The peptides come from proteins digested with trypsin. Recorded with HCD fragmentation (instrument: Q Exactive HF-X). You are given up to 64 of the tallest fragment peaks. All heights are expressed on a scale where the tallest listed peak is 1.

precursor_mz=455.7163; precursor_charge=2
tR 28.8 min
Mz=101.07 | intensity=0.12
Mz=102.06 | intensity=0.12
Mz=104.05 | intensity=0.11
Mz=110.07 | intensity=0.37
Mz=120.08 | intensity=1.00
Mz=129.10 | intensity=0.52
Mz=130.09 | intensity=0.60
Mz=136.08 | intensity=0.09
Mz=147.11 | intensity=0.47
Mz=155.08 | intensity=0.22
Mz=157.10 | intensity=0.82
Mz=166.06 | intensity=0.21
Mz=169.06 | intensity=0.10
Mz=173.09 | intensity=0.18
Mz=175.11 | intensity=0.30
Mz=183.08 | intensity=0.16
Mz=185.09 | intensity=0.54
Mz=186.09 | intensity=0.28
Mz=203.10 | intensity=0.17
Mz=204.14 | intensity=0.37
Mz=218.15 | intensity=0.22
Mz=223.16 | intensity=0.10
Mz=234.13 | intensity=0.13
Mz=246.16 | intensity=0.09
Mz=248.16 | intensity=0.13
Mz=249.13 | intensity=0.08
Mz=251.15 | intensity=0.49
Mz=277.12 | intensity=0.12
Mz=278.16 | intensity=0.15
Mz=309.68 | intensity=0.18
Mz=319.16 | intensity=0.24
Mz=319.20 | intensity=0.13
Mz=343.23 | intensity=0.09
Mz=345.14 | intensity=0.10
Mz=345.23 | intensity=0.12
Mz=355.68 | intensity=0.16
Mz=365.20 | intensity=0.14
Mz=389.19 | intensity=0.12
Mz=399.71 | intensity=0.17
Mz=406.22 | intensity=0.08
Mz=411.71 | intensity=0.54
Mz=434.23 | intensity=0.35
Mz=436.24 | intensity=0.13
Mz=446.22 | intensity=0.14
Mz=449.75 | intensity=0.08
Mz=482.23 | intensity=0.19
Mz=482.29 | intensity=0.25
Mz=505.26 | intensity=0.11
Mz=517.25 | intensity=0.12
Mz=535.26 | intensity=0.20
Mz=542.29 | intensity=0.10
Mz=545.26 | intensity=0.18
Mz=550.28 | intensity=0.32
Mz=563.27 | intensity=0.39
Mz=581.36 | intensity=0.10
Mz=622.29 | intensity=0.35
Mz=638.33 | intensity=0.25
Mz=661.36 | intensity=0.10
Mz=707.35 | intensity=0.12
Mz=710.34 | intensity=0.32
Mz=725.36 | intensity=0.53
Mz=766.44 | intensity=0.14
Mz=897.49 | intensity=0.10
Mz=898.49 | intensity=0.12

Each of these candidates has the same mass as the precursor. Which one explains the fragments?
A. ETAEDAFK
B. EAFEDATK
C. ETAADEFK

Final answer: B, EAFEDATK.

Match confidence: 0.99
Identified fragments: y1 147.11; y2 248.16; y3 319.20; y4 434.23; y5 563.27; y6 710.34; y6++ 355.68; y1-H2O 129.10; y1-NH3 130.09; y5-H2O 545.26; b2-H2O 183.08; a1 102.06; a2 173.09; immonium F 120.08